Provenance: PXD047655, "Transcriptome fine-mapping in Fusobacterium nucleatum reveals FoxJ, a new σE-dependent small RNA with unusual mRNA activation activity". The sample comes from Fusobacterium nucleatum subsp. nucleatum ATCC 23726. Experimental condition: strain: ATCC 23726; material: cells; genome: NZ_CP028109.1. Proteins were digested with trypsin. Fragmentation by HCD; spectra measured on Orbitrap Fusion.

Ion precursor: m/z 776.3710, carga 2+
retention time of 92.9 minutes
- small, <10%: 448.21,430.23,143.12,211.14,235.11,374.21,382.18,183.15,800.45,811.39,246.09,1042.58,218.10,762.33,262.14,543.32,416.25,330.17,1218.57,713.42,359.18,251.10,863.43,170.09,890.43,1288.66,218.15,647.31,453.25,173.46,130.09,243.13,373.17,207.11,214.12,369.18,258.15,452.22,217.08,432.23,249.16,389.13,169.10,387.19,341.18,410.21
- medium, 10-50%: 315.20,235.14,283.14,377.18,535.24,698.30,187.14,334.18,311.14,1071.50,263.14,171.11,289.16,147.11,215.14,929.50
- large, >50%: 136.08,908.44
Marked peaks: 147.11 (y1+ +K), 262.14 (y2+ +D), 448.21 (y4+ +GE), 535.24 (y5+ +S), 698.30 (y6+ +Y), 811.39 (y7+ +L), 908.44 (y8+ +P), 1071.50 (y9+ +Y), 1218.57 (y10+ +F), 171.11 (b2+ +VA), 334.18 (b3+ +Y), 130.09 (y1-NH3+), 373.17 (y3-H2O+), 890.43 (y8-H2O+), 143.12 (a2+), 183.15 (internal-PL-CO), 207.11 (internal-AY-CO), 211.14 (internal-PL), 235.11 (internal-AY), 251.10 (internal-YS), 283.14 (internal-YF-CO), 311.14 (internal-YF), 374.21 (internal-YPL), 382.18 (internal-AYF), 389.13 (internal-SGED), 647.31 (internal-PLYSGE), 136.08 (Y immonium)
Best candidate: VAYFYPLYSGEDK
Reliability: 0.99
Modifications: none
Theoretical neutral mass: 1550.7293 Da
Precursor mass error: -1.2 ppm
Intensity explained: 58%
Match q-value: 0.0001
Species: Fusobacterium nucleatum